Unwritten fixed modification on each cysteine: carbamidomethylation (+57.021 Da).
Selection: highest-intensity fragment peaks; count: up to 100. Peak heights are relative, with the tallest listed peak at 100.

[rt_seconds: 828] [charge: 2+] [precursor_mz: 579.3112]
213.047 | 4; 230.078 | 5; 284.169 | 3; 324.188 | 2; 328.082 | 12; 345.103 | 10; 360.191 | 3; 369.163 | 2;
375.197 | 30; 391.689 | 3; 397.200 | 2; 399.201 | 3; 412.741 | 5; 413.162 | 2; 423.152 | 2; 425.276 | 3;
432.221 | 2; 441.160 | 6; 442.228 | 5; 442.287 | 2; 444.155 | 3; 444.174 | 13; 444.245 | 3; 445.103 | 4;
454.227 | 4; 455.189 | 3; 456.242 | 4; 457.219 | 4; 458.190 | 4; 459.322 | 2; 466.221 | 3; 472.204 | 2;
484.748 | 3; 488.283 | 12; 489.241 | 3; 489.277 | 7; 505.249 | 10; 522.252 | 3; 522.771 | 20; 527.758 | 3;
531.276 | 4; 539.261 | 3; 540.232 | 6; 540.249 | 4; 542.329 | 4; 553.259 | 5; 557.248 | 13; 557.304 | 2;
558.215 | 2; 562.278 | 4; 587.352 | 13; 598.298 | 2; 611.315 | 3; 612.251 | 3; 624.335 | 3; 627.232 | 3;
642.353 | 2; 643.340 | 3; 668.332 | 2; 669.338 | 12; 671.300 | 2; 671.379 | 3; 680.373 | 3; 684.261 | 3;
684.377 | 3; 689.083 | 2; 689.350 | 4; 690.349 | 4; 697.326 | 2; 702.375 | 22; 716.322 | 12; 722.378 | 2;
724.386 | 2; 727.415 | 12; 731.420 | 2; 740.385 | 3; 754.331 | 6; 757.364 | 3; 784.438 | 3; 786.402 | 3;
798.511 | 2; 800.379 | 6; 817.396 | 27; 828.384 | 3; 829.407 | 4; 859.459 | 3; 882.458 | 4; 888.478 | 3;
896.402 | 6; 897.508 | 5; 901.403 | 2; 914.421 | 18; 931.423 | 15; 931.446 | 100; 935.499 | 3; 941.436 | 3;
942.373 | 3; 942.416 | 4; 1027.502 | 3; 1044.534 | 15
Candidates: {"LLNDDVLNNK": "high, 99%"}
PTMs: none
Theoretical neutral mass: 1156.6088 Da
Explained intensity: 51%
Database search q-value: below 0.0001
Protein match: Midasin (MDN1, Q12019)
Location: 2668-2677
Species: Saccharomyces cerevisiae
Order not shown by the fragments: N8-K10
Assignments: 931.45 = y8; 375.20 = y3; 817.40 = y7; 702.38 = y6; 522.77 = y9²⁺; 914.42 = y8-NH3; 1044.53 = y9; 587.35 = y5; 444.17 = int NDDV; 488.28 = y4; 345.10 = int NDD; 800.38 = y7-NH3; 230.08 = int ND; 553.26 = b5-H2O; 442.23 = int DVLN; 457.22 = y8-H2O²⁺; 456.24 = b4; 458.19 = int LNDD; 466.22 = y8²⁺; 684.38 = y6-H2O; 1027.50 = y9-NH3; 324.19 = b3-NH3

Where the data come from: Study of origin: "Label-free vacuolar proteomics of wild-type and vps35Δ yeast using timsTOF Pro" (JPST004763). The sample is from Saccharomyces cerevisiae. The sample: strain: BY4741; material: isolated vacuoles; genotype: vps35 deletion; time: stationary phase. Digestion enzyme: trypsin. The instrument was timsTOF Pro.